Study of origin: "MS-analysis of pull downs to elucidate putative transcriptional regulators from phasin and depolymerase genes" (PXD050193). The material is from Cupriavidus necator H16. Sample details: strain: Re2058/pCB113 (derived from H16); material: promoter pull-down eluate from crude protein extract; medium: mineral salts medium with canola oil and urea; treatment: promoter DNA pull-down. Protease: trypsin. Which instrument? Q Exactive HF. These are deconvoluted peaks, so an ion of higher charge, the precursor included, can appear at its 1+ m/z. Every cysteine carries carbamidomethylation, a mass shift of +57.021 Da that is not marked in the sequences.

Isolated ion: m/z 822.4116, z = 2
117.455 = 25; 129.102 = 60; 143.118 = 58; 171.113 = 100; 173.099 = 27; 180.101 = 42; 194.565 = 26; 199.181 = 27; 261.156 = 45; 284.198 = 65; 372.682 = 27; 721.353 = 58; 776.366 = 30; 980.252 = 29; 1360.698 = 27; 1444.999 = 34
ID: AVIIM[Oxidation]FMTPEAYNK (low) or AVIIMFM[Oxidation]TPEAYNK (low)
Too few site-determining ions to place the modification firmly.
Protein: Ysc84 actin-binding domain-containing protein (H16_A0495, Q0KEC6)
Measured neutral mass: 1642.809 Da
Marked peaks, taking the likeliest candidate: y1-H2O 129.10, a2 143.12, b2 171.11, y2 261.16, b3 284.20, y6 721.35